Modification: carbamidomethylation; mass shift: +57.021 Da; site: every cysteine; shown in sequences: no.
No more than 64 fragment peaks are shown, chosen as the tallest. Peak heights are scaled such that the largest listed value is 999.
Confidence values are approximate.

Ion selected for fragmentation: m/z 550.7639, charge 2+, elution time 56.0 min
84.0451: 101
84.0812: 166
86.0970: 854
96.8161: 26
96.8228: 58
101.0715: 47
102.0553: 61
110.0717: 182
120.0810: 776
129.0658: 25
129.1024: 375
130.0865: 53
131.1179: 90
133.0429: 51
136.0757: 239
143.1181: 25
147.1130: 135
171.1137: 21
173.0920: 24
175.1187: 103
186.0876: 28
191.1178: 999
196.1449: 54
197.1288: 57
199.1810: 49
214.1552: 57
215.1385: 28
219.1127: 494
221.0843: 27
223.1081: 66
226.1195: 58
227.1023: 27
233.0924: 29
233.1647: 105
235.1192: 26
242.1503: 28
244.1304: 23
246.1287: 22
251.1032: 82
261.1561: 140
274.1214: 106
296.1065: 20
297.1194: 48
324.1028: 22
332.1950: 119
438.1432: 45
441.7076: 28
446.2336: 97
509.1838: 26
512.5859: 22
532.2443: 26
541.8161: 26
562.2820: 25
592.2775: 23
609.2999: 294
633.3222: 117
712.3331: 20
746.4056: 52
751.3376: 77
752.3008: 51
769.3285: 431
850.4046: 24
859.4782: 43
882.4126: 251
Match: AFLCYNANK
Match confidence: 0.99
Calculated monoisotopic mass: 1099.5121 Da
Bonds covered: 7 of 8
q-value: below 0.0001
Protein: Ribonucleoside-diphosphate reductase 2 subunit beta (nrdF, P37146)
Organism: Escherichia coli
Order not fixed by the main ion series: A1-F2
Assignments: 84.0812: immonium K-NH3; 86.0970: immonium L/I; 120.0810: immonium F; 129.1024: y1-H2O; 130.0865: y1-NH3; 133.0429: immonium C(cam); 136.0757: immonium Y; 147.1130: y1; 186.0876: internal-NA; 191.1178: a2; 219.1127: b2; 244.1304: y2-NH3; 246.1287: internal-LC-CO; 261.1561: y2; 274.1214: internal-LC; 296.1065: internal-CY-CO; 324.1028: internal-CY; 332.1950: b3; 438.1432: internal-CYN; 441.7076: y7^2; 446.2336: y4; 509.1838: internal-CYNA; 592.2775: y5-NH3; 609.2999: y5; 752.3008: b6-NH3; 769.3285: b6; 882.4126: y7

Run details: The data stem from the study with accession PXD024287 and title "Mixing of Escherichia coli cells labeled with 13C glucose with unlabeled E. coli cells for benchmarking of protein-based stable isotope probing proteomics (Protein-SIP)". The sample was sourced from Escherichia coli. Conditions of this sample: strain: K-12; material: cell pellet; medium: M9 minimal medium with glucose. The peptides come from proteins digested with trypsin. Note that the data were acquired on Q Exactive Plus with HCD fragmentation.